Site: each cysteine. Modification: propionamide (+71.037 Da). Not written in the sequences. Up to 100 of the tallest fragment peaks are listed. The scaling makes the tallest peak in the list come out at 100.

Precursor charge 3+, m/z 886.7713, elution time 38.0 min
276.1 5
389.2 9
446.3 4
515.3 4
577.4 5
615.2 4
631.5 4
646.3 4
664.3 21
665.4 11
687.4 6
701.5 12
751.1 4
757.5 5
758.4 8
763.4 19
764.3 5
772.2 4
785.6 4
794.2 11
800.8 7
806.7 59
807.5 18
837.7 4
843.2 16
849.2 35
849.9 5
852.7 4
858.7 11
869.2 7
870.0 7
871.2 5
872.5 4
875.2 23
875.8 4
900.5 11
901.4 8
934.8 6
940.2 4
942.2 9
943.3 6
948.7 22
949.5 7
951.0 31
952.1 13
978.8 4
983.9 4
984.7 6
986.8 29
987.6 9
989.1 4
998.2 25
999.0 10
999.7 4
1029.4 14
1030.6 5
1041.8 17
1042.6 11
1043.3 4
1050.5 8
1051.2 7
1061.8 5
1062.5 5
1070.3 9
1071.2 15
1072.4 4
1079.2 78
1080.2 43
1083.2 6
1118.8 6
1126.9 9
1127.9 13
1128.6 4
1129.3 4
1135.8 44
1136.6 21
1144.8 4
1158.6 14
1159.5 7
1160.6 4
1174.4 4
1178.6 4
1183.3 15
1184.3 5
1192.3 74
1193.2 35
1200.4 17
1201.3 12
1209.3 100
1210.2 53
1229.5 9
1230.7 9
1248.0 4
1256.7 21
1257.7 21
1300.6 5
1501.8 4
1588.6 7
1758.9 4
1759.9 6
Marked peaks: y2 +EK 276.1, y5 +TAE 577.4, y6 +S 664.3, y7 +V 763.4, y8 +H 900.5, y9 +E 1029.4, y9(2+) 515.3, y10 +E 1158.6, y11 +A 1229.5, y12 +A 1300.6, y13(2+) +T 701.5, y15(2+) +GE 794.2, y16(2+) +K 858.7, y18(2+) +GQ 951.0, y19(2+) +A 986.8, y20(2+) +Q 1050.5, y21(2+) +G 1079.2, y22(2+) +L 1135.8, y23(2+) +F 1209.3, y24(3+) +Q 849.2, b3 +IQF 389.2, b6 +LGQ 687.4, b7 +A 758.4, b12 1257.7, b15(2+) +TAA 751.1, b17 +EE 1758.9, b18(2+) +H 948.7, b19(2+) +V 998.2, b22(2+) +STA 1127.9, b23(2+) +E 1192.3, b24(2+) +E 1256.7, y6-H2O 646.3, y18-H2O(2+) 942.2, y21-H2O(2+) 1070.3, b23-H2O(2+) 1183.3, y23(3+) or b16-H2O(2+) 806.7, y6 isotope 665.4, y7 isotope 764.3, y8 isotope 901.4, y9 isotope 1030.6, y10 isotope 1159.5
Sequences that fit:
  IQFLGQAGQKGETAAEEHVSTAEEK: 99%
Calculated mass: 2657.2933 Da
Intensity explained: 60%
Bond coverage: 21 of 24
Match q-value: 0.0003
Precursor neutral mass: 2657.292 Da
Stretches of unproven order: G8-Q9, G11-E12, T21-A22

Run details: Proteins were subjected to digestion with trypsin. Instrument: LTQ Orbitrap Velos, CID. Fragments were measured at unit resolution, so match them within 0.5 m/z.